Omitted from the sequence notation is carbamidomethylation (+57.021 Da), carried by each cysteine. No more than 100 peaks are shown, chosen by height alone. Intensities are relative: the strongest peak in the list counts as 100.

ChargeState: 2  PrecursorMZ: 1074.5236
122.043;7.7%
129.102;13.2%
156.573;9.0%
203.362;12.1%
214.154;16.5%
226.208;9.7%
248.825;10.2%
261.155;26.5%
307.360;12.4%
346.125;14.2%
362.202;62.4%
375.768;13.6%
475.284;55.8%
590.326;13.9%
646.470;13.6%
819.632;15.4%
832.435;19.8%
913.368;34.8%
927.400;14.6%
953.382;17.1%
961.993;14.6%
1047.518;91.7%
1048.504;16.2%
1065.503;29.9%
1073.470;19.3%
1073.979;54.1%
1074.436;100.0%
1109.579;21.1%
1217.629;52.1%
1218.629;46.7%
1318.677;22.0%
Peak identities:
| m/z | ion |
|---|---|
| 261.155 | y2 +NK |
| 362.202 | y3 +T |
| 475.284 | y4 +L |
| 832.435 | y7 +DEI |
| 1047.518 | y9 +SQ |
| 1217.629 | y11 +GI |
| 1318.677 | y12 +T |
| 129.102 | y1-18 |
| 214.154 | a2 |
| 1065.503 | prec-17(2+) |
| 346.125 | internal SEE |
| 1218.629 | y11 13C |
First choice: QLSEEQNTGISQDEILTNK via the M+1 peak (85%)
Molecular formula: C88H147N25O37
Calculated mass: 2146.0390 Da
Stretches of unproven order: Q1-N7, G9-I10, S11-Q12, D13-I15, N18-K19

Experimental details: Source species: Homo sapiens. Digestion enzyme: trypsin. Ion dissociation was performed by HCD.